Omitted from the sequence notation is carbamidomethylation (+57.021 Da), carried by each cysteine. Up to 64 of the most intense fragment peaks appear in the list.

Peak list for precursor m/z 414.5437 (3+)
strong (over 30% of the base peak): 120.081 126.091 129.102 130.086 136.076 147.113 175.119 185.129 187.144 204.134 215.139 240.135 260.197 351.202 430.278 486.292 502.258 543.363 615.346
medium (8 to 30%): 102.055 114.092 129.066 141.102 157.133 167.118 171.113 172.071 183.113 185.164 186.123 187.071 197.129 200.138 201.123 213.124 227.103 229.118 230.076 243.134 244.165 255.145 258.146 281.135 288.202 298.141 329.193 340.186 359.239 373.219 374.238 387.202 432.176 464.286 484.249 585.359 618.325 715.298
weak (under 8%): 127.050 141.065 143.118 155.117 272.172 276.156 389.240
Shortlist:
- (+42.01)-KYDGTGNIFGK (prob. 90%)
Modifications: acetylation on the N-terminus
Calculated mass: 1240.6088 Da
Intensity explained: 33%
Bonds covered: 5 of 10
From protein: Uncharacterized protein (PTTT1_LOCUS38494, A0A8J9X6N9)
Protein's organism: Phaeodactylum tricornutum
Observed mass: 1240.609 Da
Order not fixed by the main ion series: Y2-N7
Fragment matches: immonium F at 120.081 | y1-H2O at 129.102 | y1-NH3 at 130.086 | immonium Y at 136.076 | a1 at 143.118 | y1 at 147.113 | b1 at 171.113 | y2-H2O at 186.123 | y2 at 204.134 | y3 at 351.202 | b3-NH3 at 432.176 | y4 at 464.286 | y6-NH3 at 618.325

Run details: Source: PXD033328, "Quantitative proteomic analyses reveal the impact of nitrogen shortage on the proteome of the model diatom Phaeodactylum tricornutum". This sample is of Phaeodactylum tricornutum origin. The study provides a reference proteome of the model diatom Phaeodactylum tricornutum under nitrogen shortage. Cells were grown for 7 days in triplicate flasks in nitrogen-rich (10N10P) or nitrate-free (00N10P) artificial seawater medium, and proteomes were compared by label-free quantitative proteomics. The sample: strain: Pt1 CCMP2561; material: cells; time: 7 days. The proteins underwent trypsin digestion. Recorded with HCD fragmentation (instrument: Q Exactive HF).